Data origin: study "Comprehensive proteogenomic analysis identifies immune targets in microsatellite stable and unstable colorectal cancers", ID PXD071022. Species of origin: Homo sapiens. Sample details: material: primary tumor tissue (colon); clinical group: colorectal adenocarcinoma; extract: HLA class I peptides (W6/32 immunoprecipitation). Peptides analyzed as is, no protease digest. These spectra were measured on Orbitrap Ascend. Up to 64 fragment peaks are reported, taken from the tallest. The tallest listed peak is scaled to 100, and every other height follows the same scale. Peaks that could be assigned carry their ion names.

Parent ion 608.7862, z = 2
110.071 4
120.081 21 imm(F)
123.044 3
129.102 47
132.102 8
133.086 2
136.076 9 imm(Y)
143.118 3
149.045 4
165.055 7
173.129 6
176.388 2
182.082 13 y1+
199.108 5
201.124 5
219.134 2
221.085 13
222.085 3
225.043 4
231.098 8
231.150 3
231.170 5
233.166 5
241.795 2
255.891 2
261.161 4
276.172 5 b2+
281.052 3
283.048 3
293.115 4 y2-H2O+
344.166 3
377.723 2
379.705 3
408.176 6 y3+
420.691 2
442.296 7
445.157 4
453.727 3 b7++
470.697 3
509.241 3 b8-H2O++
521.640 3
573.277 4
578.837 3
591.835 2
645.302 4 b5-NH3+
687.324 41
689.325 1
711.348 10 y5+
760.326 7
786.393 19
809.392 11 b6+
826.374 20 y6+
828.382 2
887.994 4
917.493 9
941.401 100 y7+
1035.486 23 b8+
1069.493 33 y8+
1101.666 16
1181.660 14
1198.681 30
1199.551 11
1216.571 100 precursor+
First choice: FKDDRFPEY [99%]
Modifications: none | Elemental formula: C57H77N13O17 | Precursor mass error: +1.5 ppm | Share of listed intensity explained: 52% | Residues the ladder does not order: R5-F6